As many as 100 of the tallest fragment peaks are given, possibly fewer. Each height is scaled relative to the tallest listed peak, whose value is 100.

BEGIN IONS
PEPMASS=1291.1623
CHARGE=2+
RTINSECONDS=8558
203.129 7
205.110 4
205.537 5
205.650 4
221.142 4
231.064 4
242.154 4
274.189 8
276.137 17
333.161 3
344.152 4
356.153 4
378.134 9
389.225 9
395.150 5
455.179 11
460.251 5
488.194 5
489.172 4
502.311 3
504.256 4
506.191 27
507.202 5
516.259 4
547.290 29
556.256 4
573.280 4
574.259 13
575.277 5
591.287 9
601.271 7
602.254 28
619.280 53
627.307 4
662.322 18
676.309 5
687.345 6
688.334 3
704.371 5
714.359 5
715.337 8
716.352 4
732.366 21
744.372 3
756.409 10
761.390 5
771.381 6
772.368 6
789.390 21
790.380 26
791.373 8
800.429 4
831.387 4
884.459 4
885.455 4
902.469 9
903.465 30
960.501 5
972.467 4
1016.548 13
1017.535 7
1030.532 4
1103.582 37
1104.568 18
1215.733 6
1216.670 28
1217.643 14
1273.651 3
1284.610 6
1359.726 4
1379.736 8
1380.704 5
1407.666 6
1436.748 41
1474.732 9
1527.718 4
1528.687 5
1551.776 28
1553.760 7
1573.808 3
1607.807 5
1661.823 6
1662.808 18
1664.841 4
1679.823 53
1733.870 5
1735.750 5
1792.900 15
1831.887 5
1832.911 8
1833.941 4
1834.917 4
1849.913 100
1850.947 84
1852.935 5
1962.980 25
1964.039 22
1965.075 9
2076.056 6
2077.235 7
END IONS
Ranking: {"N[Deamidated]DFQLIGIQDGYLSLLQDSGEVR": 0.98}
Modified residues: deamidation on N1
Monoisotopic mass: 2580.2708 Da
Mass error: +15.2 ppm
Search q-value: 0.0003
Neutral mass: 2580.310 Da
Order not fixed by the main ion series: N1-D2, G20-E21, V22-R23
Ion assignments:
- 274.189: y2
- 460.251: y4
- 547.290: y5
- 662.322: y6
- 790.380: y7
- 903.465: y8
- 1016.548: y9
- 1103.582: y10
- 1216.670: y11
- 1379.736: y12
- 1436.748: y13
- 1551.776: y14
- 1679.823: y15
- 1792.900: y16
- 1849.913: y17
- 231.064: b2
- 378.134: b3
- 506.191: b4
- 619.280: b5
- 732.366: b6
- 789.390: b7
- 902.469: b8
- 1030.532: b9
- 772.368: y7-H2O
- 885.455: y8-H2O
- 1662.808: y15-NH3
- 1832.911: y17-NH3
- 489.172: b4-NH3
- 601.271: b5-H2O
- 602.254: b5-NH3
- 714.359: b6-H2O
- 715.337: b6-NH3
- 771.381: b7-H2O
- 884.459: b8-H2O
- 1661.823: b15-NH3
- 591.287: a5
- 704.371: a6
- 761.390: a7
- 242.154: int. QL
- 276.137: int. FQ
- 389.225: int. FQL
- 502.311: int. FQLI

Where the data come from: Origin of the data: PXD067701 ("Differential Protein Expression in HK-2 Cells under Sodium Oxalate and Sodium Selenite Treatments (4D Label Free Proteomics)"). In terms of species, the sample is from Homo sapiens. Sample conditions: strain: HK-2; material: cells; treatment: sodium oxalate. The peptides result from digestion with trypsin. Fragmentation: HCD; instrument: Q Exactive.